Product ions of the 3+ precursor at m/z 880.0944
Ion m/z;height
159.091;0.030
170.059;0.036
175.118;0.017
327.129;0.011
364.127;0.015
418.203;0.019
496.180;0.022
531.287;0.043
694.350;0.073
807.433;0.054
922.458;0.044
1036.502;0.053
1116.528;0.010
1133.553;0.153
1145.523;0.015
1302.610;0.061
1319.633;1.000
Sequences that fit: not identified
Observed mass: 2637.261 Da

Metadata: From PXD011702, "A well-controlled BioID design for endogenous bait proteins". The biological material was derived from Homo sapiens. Recorded for this sample: strain: HCT116; material: cells; treatment: doxorubicin and biotin; dose: doxorubicin 1 µM; biotin 50 µM; time: 24 h; medium: McCoy's 5A with dialyzed FBS; extract: streptavidin enrichment of biotinylated proteins. Digestion of the proteins employed trypsin. Acquisition was done on Q Exactive. These are deconvoluted peaks, so an ion of higher charge, the precursor included, can appear at its 1+ m/z.